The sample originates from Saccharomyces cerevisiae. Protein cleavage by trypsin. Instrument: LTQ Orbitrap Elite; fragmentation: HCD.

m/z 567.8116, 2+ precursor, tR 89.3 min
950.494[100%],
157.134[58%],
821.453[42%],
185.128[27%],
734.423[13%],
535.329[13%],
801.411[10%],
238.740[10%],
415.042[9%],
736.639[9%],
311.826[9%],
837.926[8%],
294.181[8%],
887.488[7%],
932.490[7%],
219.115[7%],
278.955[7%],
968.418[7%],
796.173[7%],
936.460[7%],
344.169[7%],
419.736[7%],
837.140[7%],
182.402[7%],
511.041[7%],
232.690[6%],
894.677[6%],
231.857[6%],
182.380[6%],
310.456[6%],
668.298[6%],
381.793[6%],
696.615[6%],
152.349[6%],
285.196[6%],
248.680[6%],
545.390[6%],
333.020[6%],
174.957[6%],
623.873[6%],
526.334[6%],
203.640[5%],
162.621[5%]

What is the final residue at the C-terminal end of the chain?
K, that is, lysine.

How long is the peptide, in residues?
It has 10 residues.

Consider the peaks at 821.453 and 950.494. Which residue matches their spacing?
The distance between the peaks is 129.041, which fits the residue mass of glutamate (E), 129.043.

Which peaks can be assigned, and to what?
294.181 y2 +FK | 535.329 y4 +LQ | 734.423 y6 +AQ | 821.453 y7 +S | 950.494 y8 +E | 185.128 b2 +AI | 932.490 y8-18 | 157.134 a2

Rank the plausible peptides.
AIESAQLQFK
Conf.: 0.99

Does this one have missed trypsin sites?
None present.

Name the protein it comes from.
Carnitine O-acetyltransferase, mitochondrial (CAT2, P32796), residues 434 to 443.

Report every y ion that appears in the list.
y2, y4, y6, y7 and y8.

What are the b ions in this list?
b2.